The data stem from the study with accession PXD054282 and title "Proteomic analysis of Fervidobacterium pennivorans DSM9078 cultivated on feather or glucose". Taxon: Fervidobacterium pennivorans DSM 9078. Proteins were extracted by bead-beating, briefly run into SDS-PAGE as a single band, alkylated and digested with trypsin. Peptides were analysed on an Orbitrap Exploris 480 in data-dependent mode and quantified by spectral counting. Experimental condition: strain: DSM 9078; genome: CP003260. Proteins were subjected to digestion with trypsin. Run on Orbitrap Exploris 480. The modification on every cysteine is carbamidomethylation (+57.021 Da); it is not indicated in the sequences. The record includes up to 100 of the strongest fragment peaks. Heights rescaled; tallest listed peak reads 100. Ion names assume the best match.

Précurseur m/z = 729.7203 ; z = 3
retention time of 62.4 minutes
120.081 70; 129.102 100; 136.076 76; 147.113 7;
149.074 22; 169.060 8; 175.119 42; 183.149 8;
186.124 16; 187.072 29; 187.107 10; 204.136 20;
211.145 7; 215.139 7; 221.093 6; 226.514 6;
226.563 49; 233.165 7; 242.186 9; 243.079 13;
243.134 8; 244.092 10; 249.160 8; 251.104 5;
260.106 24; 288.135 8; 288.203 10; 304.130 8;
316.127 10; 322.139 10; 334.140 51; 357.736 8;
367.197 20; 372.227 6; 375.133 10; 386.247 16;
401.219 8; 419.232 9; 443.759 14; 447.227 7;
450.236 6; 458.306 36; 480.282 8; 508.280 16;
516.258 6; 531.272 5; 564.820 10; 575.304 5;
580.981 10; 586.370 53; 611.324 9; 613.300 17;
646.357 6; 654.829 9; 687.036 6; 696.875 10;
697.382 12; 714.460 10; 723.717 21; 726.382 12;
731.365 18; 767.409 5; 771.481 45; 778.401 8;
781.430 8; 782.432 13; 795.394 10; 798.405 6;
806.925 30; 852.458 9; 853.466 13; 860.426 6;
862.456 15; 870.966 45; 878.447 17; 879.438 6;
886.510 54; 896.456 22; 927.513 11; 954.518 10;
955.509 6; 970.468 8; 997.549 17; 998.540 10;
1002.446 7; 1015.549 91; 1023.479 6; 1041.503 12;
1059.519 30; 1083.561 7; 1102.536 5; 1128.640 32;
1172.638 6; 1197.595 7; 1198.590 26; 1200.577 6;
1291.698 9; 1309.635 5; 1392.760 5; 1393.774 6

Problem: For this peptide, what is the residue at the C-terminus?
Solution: The residue is arginine (R).

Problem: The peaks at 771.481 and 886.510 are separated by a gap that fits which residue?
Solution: The residue matching the gap of 115.029 is aspartate (D), residue mass 115.027.

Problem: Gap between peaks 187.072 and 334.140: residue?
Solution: The gap comes to 147.068. The residue that fits is phenylalanine (F), residue mass 147.068.

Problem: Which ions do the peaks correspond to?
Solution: 175.119 y1; 288.203 y2; 458.306 y4; 586.370 y5; 714.460 y6; 357.736 y6²⁺; 771.481 y7; 386.247 y7²⁺; 886.510 y8; 443.759 y8²⁺; 1015.549 y9; 508.280 y9²⁺; 1128.640 y10; 564.820 y10²⁺; 1291.698 y11; 646.357 y11²⁺; 1392.760 y12; 696.875 y12²⁺; 778.401 y13²⁺; 806.925 y14²⁺; 870.966 y15²⁺; 927.513 y16²⁺; 187.072 b2; 334.140 b3; 447.227 b4; 795.394 b7; 896.456 b8; 1059.519 b9; 997.549 y9-H2O; 998.540 y9-NH3; 798.405 y14-NH3²⁺; 862.456 y15-NH3²⁺; 169.060 b2-H2O; 316.127 b3-H2O; 878.447 b8-H2O; 879.438 b8-NH3; 1041.503 b9-H2O; 419.232 a4; 767.409 a7; 723.717 p-H2O³⁺; 186.124 internal-KG; 215.139 internal-IE-CO; 221.093 internal-GY; 242.186 internal-IK; 243.134 internal-IE; 304.130 internal-GYT-H2O; 322.139 internal-GYT; 450.236 internal-KGYT; 120.081 immonium F; 136.076 immonium Y; 697.382 y12²⁺ 13C; 1393.774 y12 13C

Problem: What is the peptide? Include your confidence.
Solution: EGFIKGYTYIEDGKQGILR, almost certain